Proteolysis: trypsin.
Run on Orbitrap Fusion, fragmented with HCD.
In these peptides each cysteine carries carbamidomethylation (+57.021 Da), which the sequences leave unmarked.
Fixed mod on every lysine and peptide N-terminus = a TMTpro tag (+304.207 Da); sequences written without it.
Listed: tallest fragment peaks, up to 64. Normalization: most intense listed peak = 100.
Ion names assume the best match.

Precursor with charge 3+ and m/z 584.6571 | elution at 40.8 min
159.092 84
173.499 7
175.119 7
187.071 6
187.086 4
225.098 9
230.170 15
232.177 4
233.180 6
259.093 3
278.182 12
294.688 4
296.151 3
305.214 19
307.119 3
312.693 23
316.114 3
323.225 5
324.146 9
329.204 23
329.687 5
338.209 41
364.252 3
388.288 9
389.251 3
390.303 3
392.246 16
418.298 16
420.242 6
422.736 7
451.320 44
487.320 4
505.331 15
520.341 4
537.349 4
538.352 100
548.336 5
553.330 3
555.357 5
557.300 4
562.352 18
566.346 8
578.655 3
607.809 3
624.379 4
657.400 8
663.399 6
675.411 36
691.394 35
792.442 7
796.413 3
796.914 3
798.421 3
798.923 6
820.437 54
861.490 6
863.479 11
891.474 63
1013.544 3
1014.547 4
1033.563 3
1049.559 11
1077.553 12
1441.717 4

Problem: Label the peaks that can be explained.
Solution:
451.320	y1
538.352	y2
675.411	y3
338.209	y3++
861.490	y4
392.246	b1
505.331	b2
562.352	b3
691.394	b4
820.437	b5
891.474	b6
1077.553	b7
607.809	b8++
520.341	y2-H2O
657.400	y3-H2O
329.204	y3-H2O++
422.736	y4-NH3++
487.320	b2-H2O
364.252	a1
663.399	a4
792.442	a5
863.479	a6
1049.559	a7
578.655	prec-H2O+++
187.071	internal GE
225.098	internal HS
259.093	internal EE
296.151	internal WH-CO
316.114	internal GEE
324.146	internal WH
159.092	Imm-W
305.214	whole tag

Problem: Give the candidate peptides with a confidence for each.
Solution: SLGEEAWHSK 99%

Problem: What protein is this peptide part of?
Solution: Neural cell adhesion molecule 1 (Ncam1, P13596), residues 550 to 559.

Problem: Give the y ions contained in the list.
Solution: y1, y2, y3 and y4.

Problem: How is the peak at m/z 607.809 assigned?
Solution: Assignment for m/z 607.809: b8++, i.e. the first 8 residues (SLGEEAWH), charge 2+.

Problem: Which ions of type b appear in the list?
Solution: b1, b2, b3, b4, b5, b6, b7 and b8.